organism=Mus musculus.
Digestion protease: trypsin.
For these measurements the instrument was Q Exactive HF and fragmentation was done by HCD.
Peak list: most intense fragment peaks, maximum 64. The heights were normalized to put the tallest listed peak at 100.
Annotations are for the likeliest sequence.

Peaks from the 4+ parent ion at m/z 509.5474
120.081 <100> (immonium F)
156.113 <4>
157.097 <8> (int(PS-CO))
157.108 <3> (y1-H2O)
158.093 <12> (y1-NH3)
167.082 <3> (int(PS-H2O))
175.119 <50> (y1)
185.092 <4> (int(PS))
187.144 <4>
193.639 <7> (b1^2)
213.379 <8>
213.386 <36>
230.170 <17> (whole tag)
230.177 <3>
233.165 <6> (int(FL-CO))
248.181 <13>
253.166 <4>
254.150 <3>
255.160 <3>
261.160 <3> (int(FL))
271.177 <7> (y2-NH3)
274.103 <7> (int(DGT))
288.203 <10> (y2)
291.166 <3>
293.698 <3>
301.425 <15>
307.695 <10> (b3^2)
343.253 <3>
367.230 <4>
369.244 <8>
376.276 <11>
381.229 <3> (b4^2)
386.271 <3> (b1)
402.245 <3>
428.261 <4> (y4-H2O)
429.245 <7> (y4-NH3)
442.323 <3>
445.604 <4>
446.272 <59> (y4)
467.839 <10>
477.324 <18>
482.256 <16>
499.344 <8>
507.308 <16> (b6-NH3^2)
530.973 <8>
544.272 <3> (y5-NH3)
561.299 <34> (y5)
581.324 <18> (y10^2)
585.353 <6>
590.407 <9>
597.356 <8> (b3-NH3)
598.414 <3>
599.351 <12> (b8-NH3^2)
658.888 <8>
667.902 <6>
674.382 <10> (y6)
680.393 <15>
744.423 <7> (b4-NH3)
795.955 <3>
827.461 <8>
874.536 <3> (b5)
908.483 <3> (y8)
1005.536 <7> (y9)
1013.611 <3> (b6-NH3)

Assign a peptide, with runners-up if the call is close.
[TMT6plex]-RVEFLRPSFIDGTIR (0.99)

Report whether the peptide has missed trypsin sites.
Missed sites: 1, after R1.